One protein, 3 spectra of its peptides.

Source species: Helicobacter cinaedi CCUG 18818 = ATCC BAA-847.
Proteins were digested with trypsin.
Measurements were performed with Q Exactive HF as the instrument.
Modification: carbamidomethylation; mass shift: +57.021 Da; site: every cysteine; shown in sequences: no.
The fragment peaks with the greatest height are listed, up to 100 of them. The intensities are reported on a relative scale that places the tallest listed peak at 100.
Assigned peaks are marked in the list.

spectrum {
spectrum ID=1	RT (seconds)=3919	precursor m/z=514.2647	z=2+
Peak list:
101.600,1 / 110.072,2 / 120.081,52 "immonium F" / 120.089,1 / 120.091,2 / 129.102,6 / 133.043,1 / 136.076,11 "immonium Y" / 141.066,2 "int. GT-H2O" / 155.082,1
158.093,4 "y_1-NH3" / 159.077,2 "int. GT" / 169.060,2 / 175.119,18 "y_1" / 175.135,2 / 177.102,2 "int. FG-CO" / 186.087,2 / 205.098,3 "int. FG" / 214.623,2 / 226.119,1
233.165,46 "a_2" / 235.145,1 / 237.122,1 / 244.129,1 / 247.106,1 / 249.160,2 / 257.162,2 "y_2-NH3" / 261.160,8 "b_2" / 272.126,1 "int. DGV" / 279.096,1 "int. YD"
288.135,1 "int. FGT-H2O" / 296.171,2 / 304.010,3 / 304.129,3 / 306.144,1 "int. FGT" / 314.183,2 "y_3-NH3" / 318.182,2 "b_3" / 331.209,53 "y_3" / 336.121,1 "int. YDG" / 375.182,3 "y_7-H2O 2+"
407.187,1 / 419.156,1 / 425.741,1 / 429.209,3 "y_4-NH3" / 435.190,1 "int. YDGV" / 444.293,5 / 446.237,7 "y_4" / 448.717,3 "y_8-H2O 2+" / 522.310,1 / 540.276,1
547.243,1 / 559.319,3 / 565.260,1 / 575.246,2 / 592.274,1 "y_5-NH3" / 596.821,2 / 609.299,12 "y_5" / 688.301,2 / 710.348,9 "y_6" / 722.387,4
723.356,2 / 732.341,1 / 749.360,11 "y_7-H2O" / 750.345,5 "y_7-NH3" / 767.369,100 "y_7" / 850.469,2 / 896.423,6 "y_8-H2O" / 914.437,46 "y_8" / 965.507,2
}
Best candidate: IFGTYDGVR
Posterior probability: 99%

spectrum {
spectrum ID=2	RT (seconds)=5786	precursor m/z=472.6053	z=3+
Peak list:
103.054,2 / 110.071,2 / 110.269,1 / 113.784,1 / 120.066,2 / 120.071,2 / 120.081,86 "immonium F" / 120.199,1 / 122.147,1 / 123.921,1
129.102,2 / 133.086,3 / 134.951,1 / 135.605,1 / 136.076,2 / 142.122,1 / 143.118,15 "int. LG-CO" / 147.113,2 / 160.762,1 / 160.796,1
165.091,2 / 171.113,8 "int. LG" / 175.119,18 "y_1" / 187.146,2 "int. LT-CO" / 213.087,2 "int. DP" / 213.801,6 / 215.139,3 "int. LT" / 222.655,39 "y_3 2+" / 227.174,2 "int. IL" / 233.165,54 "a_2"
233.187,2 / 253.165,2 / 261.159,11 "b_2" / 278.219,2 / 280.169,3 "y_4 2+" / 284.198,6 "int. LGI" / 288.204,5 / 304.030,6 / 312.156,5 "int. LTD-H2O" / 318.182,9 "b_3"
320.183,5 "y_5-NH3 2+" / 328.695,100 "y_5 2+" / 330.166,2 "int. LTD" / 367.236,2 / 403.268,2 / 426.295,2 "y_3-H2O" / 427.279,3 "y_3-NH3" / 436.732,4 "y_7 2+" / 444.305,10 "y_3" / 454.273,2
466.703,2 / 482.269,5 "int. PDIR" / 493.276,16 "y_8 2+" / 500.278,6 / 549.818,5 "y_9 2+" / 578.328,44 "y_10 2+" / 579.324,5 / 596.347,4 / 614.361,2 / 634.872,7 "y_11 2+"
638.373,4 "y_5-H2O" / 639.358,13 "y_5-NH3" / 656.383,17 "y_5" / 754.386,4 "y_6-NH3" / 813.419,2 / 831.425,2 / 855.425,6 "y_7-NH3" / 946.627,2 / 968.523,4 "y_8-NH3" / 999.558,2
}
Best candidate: FLGILTDPDIRR
Posterior probability: 99%

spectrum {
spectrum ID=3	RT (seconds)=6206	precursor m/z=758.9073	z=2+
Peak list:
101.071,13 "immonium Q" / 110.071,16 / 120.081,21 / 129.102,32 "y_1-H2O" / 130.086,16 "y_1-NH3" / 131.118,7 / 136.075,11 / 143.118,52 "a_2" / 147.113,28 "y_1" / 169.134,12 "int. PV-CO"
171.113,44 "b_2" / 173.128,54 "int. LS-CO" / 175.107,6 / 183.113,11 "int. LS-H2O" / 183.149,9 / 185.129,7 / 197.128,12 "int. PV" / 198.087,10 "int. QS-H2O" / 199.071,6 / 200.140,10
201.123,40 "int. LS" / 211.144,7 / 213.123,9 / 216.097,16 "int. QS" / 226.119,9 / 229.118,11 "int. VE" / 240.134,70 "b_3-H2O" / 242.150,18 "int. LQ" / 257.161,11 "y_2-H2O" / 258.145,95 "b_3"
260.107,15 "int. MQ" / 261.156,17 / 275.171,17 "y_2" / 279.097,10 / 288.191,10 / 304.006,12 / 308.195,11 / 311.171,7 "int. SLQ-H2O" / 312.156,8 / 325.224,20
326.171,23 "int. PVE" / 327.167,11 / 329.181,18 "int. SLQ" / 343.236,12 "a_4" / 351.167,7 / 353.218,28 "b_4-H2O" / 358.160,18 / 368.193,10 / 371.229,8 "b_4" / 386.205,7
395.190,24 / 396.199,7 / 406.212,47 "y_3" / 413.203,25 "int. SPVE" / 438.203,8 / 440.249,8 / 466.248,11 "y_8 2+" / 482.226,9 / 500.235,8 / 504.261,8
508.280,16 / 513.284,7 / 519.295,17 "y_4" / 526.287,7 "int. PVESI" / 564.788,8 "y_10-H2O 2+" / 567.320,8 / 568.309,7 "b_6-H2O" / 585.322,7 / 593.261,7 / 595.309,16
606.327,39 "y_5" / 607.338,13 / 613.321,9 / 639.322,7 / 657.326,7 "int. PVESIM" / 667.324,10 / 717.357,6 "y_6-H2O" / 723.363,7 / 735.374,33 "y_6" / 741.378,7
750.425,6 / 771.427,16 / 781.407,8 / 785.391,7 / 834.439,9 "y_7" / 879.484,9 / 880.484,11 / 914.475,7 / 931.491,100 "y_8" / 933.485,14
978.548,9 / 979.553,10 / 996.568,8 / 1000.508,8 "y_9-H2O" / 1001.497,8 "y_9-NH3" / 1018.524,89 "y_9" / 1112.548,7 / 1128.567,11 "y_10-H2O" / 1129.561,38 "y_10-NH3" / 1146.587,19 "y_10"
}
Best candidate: GLSLQSPVESIMQK
Posterior probability: 99%

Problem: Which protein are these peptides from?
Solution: CBS domain protein (HCBAA847_0763, A0AAI8MM15).

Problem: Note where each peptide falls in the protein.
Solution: IFGTYDGVR (21-29), FLGILTDPDIRR (40-51), GLSLQSPVESIMQK (56-69).

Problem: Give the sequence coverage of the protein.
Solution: 35/348 residues (10%).